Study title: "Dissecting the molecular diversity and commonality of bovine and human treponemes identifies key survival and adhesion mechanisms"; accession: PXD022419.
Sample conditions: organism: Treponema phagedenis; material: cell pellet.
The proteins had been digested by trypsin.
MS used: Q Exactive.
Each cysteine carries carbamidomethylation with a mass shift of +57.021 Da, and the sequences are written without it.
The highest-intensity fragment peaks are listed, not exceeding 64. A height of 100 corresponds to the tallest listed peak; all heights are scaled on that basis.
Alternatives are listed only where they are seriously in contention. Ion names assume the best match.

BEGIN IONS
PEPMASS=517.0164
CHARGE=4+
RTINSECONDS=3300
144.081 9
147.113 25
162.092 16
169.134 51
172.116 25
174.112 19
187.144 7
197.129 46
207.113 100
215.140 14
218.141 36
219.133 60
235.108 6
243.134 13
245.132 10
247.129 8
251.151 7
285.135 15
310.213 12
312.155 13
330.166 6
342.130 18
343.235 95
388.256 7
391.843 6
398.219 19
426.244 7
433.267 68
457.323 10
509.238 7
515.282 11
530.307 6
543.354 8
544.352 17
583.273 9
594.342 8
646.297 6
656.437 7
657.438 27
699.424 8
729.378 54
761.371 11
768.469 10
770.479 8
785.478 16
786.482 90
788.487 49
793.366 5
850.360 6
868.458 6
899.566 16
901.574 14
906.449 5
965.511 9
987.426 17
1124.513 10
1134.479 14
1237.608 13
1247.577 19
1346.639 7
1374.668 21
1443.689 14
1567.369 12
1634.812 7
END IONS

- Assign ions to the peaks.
  147.113 y1, 207.113 a2, 235.108 b2, 388.256 y3, 729.378 y6, 761.371 y12^2, 1124.513 y9, 1237.608 y10, 1374.668 y11, 1634.812 y13

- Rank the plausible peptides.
  SFPVIFHLEEHPEDLQK [secure]

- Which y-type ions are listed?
  y1, y3, y6, y9, y10, y11, y12 and y13.

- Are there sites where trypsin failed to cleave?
  None.